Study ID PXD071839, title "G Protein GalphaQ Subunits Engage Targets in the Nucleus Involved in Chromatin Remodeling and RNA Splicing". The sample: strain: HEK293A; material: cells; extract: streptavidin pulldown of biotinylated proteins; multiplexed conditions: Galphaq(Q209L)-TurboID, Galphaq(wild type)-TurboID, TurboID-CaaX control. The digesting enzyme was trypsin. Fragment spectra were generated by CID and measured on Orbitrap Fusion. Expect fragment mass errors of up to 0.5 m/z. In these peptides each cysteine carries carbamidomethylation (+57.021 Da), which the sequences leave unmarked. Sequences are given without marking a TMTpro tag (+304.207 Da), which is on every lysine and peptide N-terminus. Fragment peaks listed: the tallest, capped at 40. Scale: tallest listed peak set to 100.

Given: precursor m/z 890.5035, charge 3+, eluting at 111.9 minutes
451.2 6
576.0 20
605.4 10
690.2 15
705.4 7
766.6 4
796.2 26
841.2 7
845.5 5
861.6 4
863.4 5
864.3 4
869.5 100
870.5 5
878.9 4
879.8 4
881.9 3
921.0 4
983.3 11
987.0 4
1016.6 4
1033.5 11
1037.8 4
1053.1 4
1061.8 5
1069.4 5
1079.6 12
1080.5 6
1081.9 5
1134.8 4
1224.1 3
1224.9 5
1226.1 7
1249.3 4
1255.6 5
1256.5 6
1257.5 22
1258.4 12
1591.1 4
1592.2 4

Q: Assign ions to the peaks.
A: 451.2 -> y1; 576.0 -> y5^2; 605.4 -> y3; 690.2 -> y7^2; 705.4 -> b4; 796.2 -> y9^2; 845.5 -> y10^2; 983.3 -> y12^2; 1033.5 -> b13^2; 1037.8 -> y4; 1061.8 -> b14^2; 1069.4 -> y14^2; 1079.6 -> b7; 1080.5 -> b7 isotope; 1591.1 -> y9; 1592.2 -> y9 isotope

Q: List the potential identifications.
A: VEGDM(+15.99)QVPDLDIKGPK
P(correct): 99%

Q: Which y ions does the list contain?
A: y1, y3, y4, y5, y7, y9, y10, y12 and y14.

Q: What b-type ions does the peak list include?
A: b4, b7, b13 and b14.